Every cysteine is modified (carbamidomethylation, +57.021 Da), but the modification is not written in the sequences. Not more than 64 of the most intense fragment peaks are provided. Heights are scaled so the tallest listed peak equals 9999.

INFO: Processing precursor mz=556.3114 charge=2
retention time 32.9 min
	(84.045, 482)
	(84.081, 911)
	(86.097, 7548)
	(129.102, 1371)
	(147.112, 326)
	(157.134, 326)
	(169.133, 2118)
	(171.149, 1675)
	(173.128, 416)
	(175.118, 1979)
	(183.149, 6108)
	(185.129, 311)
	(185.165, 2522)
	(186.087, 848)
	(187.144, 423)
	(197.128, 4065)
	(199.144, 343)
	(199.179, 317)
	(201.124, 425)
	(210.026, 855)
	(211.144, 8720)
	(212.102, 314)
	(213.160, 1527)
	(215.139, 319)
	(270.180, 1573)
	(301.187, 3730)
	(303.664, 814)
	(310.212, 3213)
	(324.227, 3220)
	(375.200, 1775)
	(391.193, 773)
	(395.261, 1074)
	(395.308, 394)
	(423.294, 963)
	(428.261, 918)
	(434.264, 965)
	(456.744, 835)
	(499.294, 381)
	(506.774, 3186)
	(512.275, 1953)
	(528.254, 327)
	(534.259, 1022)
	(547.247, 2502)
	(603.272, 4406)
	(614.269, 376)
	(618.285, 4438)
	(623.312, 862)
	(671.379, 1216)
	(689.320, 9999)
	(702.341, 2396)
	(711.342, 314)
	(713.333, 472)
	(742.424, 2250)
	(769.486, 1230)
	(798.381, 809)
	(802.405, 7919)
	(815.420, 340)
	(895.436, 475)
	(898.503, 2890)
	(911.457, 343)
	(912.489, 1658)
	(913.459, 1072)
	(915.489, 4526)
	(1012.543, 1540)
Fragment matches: 175.118 (y1 +R) | 375.200 (y3 +AE) | 547.247 (y5 +GD) | 618.285 (y6 +A) | 689.320 (y7 +A) | 802.405 (y8 +L) | 915.489 (y9 +L) | 1012.543 (y10 +P) | 506.774 (y10++) | 197.128 (b2 +VP) | 310.212 (b3 +L) | 423.294 (b4 +L) | 169.133 (a2) | 157.134 (LA-CO internal) | 183.149 (PL-CO internal) | 185.129 (LA internal) | 211.144 (PL internal) | 324.227 (PLL internal) | 84.045 (Imm-E-H2O) | 86.097 (Imm-L/I)
ID: VPLLAAGDAER (confidence 99%)
Mods: none; Chemical formula: C48H82N14O16; Error: +4.4 ppm; Matched intensity: 61%; Neutral mass: 1110.608 Da; Order taken from the database: G7-D8, A9-E10
Apparently also in the isolation window: VVPIVPDESR [z=2] - 199.144 (b2) | 391.193 (y3) | 603.272 (y5) | 702.341 (y6) | 815.420 (y7)

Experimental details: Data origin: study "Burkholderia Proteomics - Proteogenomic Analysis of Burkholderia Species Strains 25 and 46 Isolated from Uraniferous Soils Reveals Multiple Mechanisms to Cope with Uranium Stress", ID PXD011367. Organism of origin: Burkholderia sp. H5.7(2011). The sample: strain: SRS-46; genome: SAMN08567954; material: cells; treatment: untreated (no uranium); dose: 0 µM uranium; time: 1 day; medium: 4 M medium with 0.04% yeast extract. Proteolytic enzyme: trypsin. The instrument used was Q Exactive.